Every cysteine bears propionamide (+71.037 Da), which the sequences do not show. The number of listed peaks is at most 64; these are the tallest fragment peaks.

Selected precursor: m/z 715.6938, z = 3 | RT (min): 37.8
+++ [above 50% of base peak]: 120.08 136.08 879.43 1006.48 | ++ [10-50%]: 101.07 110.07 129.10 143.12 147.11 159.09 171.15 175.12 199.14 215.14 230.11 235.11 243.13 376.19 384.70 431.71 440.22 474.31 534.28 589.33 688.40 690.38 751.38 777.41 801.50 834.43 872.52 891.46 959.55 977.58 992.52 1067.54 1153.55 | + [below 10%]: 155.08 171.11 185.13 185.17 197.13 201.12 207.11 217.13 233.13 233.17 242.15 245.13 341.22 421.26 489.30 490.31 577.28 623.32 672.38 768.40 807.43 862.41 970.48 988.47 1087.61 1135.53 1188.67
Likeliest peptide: GLLHSDQQLFNGGSTDSIVR selected as M+1
Certainty: 0.75
Other contenders: GLLHSDQELFNGGSTDSLVR (confidence 0.15)
Observed mass: 2144.060 Da (M+1 peak)
Ion assignments, assuming the first: 101.07 immonium Q, 110.07 immonium H, 120.08 immonium F, 143.12 a2, 171.11 b2, 175.12 y1, 201.12 SI internal, 242.15 QL internal, 376.19 b7^2+, 421.26 b4, 431.71 b8-NH3^2+, 440.22 b8^2+, 474.31 y4, 589.33 y5, 623.32 b6, 672.38 y6-H2O, 690.38 y6, 751.38 b7, 777.41 y7, 834.43 y8, 862.41 y16^2+, 879.43 b8, 891.46 y9, 988.47 y10-NH3, 992.52 b9, 1135.53 y11-NH3
Looks chimeric with: ELTQSAITVLAER/2 at m/z 715.90, with 243.13 b2, 688.40 y6, 872.52 y8, 959.55 y9, 1087.61 y10, 1188.67 y11

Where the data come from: Proteolysis was carried out with trypsin. Instrument used: Q Exactive.